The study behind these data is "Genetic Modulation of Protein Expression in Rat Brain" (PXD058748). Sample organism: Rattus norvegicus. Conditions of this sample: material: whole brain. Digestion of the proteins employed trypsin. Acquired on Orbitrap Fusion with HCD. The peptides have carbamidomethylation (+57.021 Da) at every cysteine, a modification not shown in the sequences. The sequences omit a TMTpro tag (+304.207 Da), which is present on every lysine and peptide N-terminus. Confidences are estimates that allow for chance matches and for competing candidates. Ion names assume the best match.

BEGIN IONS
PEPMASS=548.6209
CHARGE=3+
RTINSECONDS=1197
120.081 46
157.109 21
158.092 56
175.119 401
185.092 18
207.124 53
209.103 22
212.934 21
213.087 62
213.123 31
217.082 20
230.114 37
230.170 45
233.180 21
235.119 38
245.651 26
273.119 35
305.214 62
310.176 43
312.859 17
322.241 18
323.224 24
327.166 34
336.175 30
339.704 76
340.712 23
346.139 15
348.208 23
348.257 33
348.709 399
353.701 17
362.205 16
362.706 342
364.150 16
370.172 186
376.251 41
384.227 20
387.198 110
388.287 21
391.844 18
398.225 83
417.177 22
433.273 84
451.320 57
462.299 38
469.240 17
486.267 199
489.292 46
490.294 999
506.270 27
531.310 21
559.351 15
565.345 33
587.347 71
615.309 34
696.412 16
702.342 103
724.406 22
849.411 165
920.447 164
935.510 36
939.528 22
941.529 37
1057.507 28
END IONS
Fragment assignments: 175.119 is y1 +R; 387.198 is y3 +PD; 486.267 is y4 +V; 615.309 is y5 +E; 702.342 is y6 +S; 849.411 is y7 +F; 920.447 is y8 +A; 1057.507 is y9 +H; 376.251 is b1 +A; 433.273 is b2 +G; 490.294 is b3 +G; 587.347 is b4 +P; 724.406 is b5 +H; 362.706 is b5²⁺; 398.225 is b6²⁺ +A; 157.109 is y1-H2O; 158.092 is y1-NH3; 273.119 is y2-NH3; 370.172 is y3-NH3; 469.240 is y4-NH3; 353.701 is b5-H2O²⁺; 506.270 is b8-H2O²⁺; 348.257 is a1; 462.299 is a3; 559.351 is a4; 696.412 is a5; 185.092 is int. PD-CO; 207.124 is int. PH-CO; 209.103 is int. HA; 213.087 is int. PD; 217.082 is int. SE; 235.119 is int. PH; 346.139 is int. FSE-H2O; 364.150 is int. FSE; 120.081 is imm. F; 305.214 is intact tag
What it could be:
1) AGGPHAFSEVPDR [high, 99%]
Mods: only the fixed ones; Monoisotopic mass: 1642.8388 Da; Error: +1.3 ppm; Matched intensity: 75%; Observed mass: 1642.841 Da